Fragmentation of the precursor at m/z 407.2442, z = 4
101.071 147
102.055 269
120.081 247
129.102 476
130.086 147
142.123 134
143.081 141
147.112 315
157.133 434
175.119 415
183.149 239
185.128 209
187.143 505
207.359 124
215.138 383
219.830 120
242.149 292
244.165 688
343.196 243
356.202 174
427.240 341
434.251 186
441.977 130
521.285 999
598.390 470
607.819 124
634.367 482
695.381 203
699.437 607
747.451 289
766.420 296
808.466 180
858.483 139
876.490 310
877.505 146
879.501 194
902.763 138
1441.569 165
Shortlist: {"LAARQPIELLSMKR": "very strong"}
Modified residues: none | Molecular formula: C71H128N22O19S | Mass error: +1.8 ppm | Share of listed intensity explained: 41% | Backbone bonds with an ion: 7 of 13 | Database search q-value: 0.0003 | From protein: Pre-mRNA-splicing factor SPF27 (BCAS2, O75934) | Protein's organism: Homo sapiens
Peak assignments: 175.119 = y1 | 434.251 = y3 | 521.285 = y4 | 634.367 = y5 | 747.451 = y6 | 876.490 = y7 | 185.128 = b2 | 879.501 = b8 | 858.483 = y7-H2O | 157.133 = a2 | 356.202 = int(ARQ) | 427.240 = int(AARQ) | 101.071 = imm(Q) | 102.055 = imm(E)

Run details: The sample under study is from Homo sapiens. Sample conditions: strain: HEK293T; material: cells, streptavidin pull-down of biotinylated proteins; treatment: biotin; dose: 500 µM biotin; time: 3 h biotin labelling; medium: DMEM with 10% fetal bovine serum. The protease used was trypsin. The measurements used LTQ Orbitrap Velos as the mass spectrometer and HCD for fragmentation.